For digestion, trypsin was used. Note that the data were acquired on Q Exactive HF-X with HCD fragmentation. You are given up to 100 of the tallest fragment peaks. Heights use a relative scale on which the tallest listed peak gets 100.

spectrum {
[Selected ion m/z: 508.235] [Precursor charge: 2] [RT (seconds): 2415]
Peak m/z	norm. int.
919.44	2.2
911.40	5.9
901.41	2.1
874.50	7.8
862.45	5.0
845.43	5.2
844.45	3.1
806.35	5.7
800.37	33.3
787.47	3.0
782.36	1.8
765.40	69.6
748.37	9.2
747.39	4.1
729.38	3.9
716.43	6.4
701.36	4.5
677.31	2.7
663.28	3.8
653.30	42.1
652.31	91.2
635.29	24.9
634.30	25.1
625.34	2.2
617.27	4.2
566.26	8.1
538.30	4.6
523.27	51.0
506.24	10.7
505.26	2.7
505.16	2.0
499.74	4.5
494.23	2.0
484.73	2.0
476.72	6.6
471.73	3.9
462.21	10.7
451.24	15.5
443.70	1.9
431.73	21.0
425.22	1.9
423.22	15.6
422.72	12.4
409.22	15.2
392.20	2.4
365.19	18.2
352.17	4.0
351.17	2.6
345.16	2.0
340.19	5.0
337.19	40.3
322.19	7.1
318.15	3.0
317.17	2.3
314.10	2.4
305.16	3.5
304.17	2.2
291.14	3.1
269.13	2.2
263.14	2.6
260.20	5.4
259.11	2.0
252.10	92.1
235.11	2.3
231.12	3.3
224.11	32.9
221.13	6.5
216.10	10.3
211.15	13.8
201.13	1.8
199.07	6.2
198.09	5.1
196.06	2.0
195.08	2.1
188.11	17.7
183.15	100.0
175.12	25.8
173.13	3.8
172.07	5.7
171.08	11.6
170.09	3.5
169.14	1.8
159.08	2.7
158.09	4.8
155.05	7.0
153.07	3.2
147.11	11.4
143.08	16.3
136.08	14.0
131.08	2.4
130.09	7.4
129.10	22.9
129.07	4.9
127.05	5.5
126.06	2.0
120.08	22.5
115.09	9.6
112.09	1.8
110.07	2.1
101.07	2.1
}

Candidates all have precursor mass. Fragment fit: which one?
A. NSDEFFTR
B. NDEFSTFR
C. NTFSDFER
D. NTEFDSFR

Choose C, NTFSDFER. b and y ions that find a matching peak: 2 for A, 3 for B, 8 for C and 6 for D.

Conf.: 99%
Peak labels: 112.09 (imm. R-17) | 120.08 (imm. F) | 158.09 (y1-17) | 175.12 (y1) | 188.11 (a2) | 198.09 (b2-18) | 199.07 (b2-17) | 216.10 (b2) | 304.17 (y2) | 318.15 (y5-18^2) | 345.16 (b3-18) | 451.24 (y3) | 566.26 (y4) | 635.29 (y5-18) | 653.30 (y5) | 782.36 (y6-18) | 800.37 (y6) | 901.41 (y7)